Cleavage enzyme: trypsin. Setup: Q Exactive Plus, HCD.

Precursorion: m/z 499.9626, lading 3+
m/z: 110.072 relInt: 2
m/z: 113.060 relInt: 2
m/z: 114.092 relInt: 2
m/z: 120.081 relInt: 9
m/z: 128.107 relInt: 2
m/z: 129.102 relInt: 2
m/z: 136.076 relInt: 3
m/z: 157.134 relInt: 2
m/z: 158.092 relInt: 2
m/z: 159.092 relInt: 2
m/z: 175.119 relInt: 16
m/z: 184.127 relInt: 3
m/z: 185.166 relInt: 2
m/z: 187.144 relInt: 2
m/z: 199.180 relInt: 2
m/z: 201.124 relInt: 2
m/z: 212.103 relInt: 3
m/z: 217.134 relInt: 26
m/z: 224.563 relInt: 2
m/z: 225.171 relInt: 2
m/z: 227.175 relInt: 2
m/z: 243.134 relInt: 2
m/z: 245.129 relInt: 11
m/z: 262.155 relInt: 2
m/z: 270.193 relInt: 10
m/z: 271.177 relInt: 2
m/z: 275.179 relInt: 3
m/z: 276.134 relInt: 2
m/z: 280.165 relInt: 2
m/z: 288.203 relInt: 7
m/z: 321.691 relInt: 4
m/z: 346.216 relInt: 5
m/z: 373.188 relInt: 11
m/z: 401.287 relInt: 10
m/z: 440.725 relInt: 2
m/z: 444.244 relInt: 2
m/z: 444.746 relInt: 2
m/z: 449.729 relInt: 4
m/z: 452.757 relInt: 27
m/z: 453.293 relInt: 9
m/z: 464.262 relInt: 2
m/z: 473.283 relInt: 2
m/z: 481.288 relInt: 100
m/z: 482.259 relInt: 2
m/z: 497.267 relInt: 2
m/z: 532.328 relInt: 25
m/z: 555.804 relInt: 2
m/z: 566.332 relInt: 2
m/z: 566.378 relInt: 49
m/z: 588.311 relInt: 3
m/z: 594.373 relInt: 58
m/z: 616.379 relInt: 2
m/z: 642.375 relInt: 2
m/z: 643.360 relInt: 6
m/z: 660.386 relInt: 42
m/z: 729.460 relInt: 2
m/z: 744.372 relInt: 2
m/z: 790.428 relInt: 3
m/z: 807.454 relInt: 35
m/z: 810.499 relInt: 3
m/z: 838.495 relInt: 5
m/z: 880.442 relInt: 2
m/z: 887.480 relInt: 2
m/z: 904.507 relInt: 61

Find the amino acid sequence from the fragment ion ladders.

The precursor's neutral mass is 1496.866 Da, given m/z 499.9626 and charge 3+.

y ions: C-terminus first, starting mass water plus a proton (19.018):
y1 175.119: +156.101 = R
y2 288.203: +113.084 = L/I
y3 401.287: +113.084 = L/I
y4 532.328: +131.041 = M
y5 660.386: +128.058 = Q
y6 807.454: +147.068 = F
y7 904.507: +97.053 = P
Mass difference, last y ion to MH+: 593.37 = residues left unassigned

The b-ion series, read from the N-terminus, with a start of 1.007 (one proton):
b2 270.193: +269.186 = a gap consistent with L/I + R
b4 481.288: +211.095 = a gap consistent with N + P
b5 594.373: +113.085 = L/I
b7 838.495: +244.122 = a gap consistent with F + P, or L/I + M

That gives {269.186}{211.095}LPFQMLLR; these steps do not settle the rest. Each L may be isoleucine.

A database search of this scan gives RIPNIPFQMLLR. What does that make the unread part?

269.186 = RI (calculated 269.185)
211.095 = PN (calculated 211.096)
Total: 1496.865 Da calculated, 1496.866 Da from the precursor.

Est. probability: 99%
Labelled peaks:
b4 481.288
y7 904.507
b5 594.373
a5 566.378
y5 660.386
y6 807.454
y7^2 452.757
int PF-CO 217.134
y4 532.328
y1 175.119
int PF 245.129
int PFQ 373.188
y3 401.287
b2 270.193
immonium F 120.081
a4 453.293
y2 288.203
y5-NH3 643.360
b7 838.495
b6^2 346.216
b3^2 184.127
y6-NH3 790.428
int PN 212.103
a7 810.499
y2-NH3 271.177
b4-NH3 464.262
y7-NH3 887.480
int LL-CO 199.180
int LL 227.175
y1-NH3 158.092
int FQ 276.134
y7-NH3^2 444.244